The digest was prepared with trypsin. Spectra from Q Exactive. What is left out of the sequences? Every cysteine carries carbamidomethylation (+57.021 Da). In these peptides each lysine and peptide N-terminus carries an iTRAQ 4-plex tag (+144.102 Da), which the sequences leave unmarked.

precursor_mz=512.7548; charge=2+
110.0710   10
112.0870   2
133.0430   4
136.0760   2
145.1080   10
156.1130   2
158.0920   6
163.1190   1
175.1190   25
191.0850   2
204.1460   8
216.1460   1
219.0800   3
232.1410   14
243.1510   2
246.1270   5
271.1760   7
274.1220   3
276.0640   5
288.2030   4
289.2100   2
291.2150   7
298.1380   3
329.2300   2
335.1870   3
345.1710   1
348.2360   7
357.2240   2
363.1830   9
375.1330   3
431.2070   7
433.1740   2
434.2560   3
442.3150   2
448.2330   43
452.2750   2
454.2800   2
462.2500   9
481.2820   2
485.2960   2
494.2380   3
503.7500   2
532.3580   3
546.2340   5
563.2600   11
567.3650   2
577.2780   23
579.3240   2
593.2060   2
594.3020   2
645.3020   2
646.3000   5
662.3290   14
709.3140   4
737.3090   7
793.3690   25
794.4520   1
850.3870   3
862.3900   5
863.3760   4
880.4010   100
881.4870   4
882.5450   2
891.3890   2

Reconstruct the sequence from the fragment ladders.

A precursor at m/z 512.7548 with charge 2+ means a neutral mass of 1023.495 Da.

With water plus a proton (19.018) as the starting point, the y ladder from the C-terminus reads:
y1 175.1190: +156.1012 = R
y2 288.2030: +113.0840 = L/I
y3 448.2330: +160.0300 = C(+57.02)
y4 563.2600: +115.0270 = D
y5 662.3290: +99.0690 = V
y6 793.3690: +131.0400 = M
MH+ minus the last y ion: 231.13 = S with the terminal +144.10

Stepping through the b ions from the N-terminus, beginning from a proton (1.007):
b1 232.1410: +231.1337 = S with the terminal +144.10
b2 363.1830: +131.0420 = M
b3 462.2500: +99.0670 = V
b4 577.2780: +115.0280 = D
b5 737.3090: +160.0310 = C(+57.02)
b6 850.3870: +113.0780 = L/I
Remainder from the last b ion to MH+ minus water: 156.10 = R

Result: SMVDCLR, 1023.496 Da (calculated). The masses do not tell L from I, so that choice is not read from the ladders.

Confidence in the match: very strong
Peaks accounted for:
112.0870	imm R-NH3
133.0430	imm C(cam)
145.1080	intact tag
158.0920	y1-NH3
175.1190	y1
204.1460	a1
232.1410	b1
246.1270	int. CL-CO
271.1760	y2-NH3
274.1220	int. CL
276.0640	int. DC
288.2030	y2
335.1870	a2
345.1710	b2-H2O
363.1830	b2
375.1330	int. VDC
431.2070	y3-NH3
434.2560	a3
448.2330	y3
462.2500	b3
503.7500	parent-H2O++
546.2340	y4-NH3
563.2600	y4
577.2780	b4
645.3020	y5-NH3
662.3290	y5
709.3140	a5
737.3090	b5
793.3690	y6
850.3870	b6